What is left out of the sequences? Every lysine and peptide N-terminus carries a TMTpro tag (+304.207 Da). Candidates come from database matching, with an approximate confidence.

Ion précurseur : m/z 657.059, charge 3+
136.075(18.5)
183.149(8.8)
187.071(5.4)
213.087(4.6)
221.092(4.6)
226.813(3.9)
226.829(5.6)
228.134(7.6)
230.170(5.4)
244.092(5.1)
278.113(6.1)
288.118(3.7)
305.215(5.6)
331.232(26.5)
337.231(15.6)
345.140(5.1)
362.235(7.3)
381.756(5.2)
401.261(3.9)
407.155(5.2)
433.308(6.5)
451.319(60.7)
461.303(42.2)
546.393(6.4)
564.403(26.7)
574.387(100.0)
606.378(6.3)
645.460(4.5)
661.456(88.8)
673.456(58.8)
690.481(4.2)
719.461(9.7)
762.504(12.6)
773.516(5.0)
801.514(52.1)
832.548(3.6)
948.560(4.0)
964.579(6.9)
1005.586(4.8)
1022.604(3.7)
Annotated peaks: 451.319: y1+, 564.403: y2+, 661.456: y3+, 331.232: y3++, 762.504: y4+, 381.756: y4++, 948.560: y6+, 1005.586: y7+, 362.235: b1+, 461.303: b2+, 574.387: b3+, 673.456: b4+, 801.514: b5+, 964.579: b6+, 433.308: a2+, 546.393: a3+, 645.460: a4+, 773.516: a5+, 187.071: int GQ(deam), 221.092: int YG, 228.134: int VQ, 244.092: int GGQ(deam), 278.113: int YGG, 288.118: int GQ(deam)T, 345.140: int GGQ(deam)T, 407.155: int YGGQ(deam), 136.075: Imm-Y, 305.215: intact tag
Peptide call: GVIVQYGGQ(deam)TPLK
Confidence: 0.98
Modifications: deamidation on Q9
Theoretical neutral mass: 1968.1541 Da
Backbone bonds with an ion: 11 of 12
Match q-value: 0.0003
Observed mass: 1968.155 Da
Residues the ladder does not order: G8-Q9

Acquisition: The proteins were cleaved with trypsin. Instrument: Orbitrap Fusion Lumos.